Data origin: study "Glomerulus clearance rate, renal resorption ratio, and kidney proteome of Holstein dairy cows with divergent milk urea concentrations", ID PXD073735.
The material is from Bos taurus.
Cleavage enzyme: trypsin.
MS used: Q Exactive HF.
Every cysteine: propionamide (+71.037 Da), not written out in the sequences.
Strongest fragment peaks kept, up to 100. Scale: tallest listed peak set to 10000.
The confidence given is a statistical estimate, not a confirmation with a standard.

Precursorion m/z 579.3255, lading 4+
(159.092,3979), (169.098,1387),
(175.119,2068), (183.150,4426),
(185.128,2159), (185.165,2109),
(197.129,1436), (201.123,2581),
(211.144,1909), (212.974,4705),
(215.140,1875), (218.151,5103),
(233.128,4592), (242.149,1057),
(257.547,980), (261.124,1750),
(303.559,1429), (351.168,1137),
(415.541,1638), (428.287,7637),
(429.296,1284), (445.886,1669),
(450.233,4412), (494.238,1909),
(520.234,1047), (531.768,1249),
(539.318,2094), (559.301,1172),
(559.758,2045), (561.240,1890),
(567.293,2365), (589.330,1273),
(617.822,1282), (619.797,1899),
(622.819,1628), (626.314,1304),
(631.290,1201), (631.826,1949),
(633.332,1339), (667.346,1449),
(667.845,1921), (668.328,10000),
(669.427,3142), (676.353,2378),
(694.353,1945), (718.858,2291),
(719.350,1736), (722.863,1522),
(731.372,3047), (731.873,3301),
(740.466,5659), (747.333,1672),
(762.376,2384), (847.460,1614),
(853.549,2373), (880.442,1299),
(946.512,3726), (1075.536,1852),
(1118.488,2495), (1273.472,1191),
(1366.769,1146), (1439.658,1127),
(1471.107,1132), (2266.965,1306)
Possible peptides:
1) YREALEKGDVTAQIALQPALK, 90%
Formula: C103H172N28O32
Precursor error: +1.6 ppm
Share of listed intensity explained: 27%
Backbone bonds with an ion: 9 of 20
Protein: Superoxide dismutase [Mn], mitochondrial (SOD2, P41976)
Measured neutral mass: 2313.273 Da
Stretches of unproven order: Y1-L5, K7-D9, V10-T11, L16-Q17, P18-K21
Peak annotations: y4 = 428.287; b9^2 = 531.768; y5-17 = 539.318; b11-18^2 = 622.819; b11^2 = 631.826; b5 = 633.332; b12^2 = 667.346; b12^2 13C = 667.845; y6 = 669.427; b13-17^2 = 722.863; b13^2 = 731.372; b13^2 13C = 731.873; y7 = 740.466; b6 = 762.376; y8 = 853.549